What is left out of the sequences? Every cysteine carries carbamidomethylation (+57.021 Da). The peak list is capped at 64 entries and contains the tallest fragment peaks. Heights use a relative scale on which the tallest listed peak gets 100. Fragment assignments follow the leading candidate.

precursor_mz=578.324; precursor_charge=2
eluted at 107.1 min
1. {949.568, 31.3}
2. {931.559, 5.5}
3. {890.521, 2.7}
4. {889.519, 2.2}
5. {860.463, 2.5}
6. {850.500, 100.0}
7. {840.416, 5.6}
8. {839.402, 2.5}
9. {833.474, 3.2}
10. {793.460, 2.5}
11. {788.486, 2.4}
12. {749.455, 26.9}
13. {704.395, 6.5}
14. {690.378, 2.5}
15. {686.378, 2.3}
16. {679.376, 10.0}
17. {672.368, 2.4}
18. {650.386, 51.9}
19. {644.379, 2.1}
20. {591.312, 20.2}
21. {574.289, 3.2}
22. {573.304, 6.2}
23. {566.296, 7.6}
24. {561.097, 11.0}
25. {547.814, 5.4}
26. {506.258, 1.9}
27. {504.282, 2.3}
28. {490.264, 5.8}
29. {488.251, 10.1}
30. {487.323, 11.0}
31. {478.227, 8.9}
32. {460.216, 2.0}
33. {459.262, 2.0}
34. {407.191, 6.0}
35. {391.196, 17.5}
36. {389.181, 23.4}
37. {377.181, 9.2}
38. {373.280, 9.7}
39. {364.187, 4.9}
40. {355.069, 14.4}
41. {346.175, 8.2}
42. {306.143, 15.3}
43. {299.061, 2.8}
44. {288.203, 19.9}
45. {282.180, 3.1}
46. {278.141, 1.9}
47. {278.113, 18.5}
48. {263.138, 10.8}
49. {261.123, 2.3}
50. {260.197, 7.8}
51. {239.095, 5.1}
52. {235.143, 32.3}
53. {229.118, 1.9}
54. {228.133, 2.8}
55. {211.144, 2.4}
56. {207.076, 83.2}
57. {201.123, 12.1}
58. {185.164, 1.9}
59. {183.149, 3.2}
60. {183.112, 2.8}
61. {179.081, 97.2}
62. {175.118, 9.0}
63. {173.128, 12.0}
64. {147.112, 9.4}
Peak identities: 850.500 = y_7 | 179.081 = a_1 | 207.076 = b_1 | 650.386 = y_5 | 235.143 = internal VY-CO | 949.568 = y_8 | 749.455 = y_6 | 389.181 = b_3-H2O | 278.113 = internal YN | 391.196 = internal YNL | 306.143 = b_2 | 201.123 = internal VT | 173.128 = internal VT-CO | 487.323 = y_4 | 263.138 = internal VY | 488.251 = b_4-H2O | 373.280 = y_3 | 147.112 = y_1 | 377.181 = internal VYN | 478.227 = internal TVYN | 346.175 = internal TVY-H2O | 260.197 = y_2 | 407.191 = b_3 | 490.264 = internal VYNL | 931.559 = y_8-H2O | 364.187 = internal TVY | 833.474 = y_7-NH3 | 228.133 = internal NL | 183.112 = internal VT-H2O | 504.282 = internal YNLI | 506.258 = b_4
Top candidate: [Carbamyl]-YVTVYNLIK (prob. 99%)
Molecular formula: C55H86N12O15 | Monoisotopic mass: 1154.6336 Da | Share of listed intensity explained: 79% | Protein match: Ubiquitin carboxyl-terminal hydrolase 8 (USP8, P40818) | Residues: 66-74 | Protein's organism: Homo sapiens

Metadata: Origin (species): Homo sapiens. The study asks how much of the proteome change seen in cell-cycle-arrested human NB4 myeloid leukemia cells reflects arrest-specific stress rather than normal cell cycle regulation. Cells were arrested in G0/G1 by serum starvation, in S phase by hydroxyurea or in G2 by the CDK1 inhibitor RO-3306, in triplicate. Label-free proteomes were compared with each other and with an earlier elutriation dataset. Sample conditions: strain: NB4; material: cells; medium: RPMI-1640; method: label-free nanoLC-MS/MS, Q Exactive, Top10 HCD. Proteins were proteolysed with trypsin. Ions fragmented via HCD.